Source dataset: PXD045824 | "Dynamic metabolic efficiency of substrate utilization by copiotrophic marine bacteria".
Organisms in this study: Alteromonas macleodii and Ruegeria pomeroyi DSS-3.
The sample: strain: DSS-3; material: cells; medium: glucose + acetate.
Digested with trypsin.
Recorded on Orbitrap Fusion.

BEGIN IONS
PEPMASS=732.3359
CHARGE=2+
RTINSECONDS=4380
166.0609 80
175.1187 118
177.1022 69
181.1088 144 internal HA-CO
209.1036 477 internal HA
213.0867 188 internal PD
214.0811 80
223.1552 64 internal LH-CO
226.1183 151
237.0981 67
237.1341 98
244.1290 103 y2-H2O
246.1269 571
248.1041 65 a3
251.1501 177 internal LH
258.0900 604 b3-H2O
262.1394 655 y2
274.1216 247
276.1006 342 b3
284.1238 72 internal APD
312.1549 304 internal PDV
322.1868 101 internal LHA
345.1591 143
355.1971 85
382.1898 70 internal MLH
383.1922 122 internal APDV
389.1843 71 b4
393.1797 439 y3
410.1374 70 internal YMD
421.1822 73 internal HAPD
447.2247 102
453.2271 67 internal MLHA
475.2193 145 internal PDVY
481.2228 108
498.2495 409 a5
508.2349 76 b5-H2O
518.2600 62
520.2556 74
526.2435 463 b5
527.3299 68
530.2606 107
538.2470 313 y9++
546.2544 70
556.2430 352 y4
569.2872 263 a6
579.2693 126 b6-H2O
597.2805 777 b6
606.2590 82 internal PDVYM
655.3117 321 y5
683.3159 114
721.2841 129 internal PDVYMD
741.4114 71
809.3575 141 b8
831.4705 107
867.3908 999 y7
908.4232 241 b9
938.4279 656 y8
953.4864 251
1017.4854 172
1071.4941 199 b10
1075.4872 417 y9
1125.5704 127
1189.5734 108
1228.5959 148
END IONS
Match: GSMLHAPDVYMDK
Certainty: high
Formula: C63H98N16O20S2
Calculated monoisotopic mass: 1462.6585 Da
Share of listed intensity explained: 75%
Cleavages seen: 8 of 12
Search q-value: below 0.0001
Observed mass: 1462.657 Da
Residues whose order the peaks leave open: G1-M3, P7-D8, D12-K13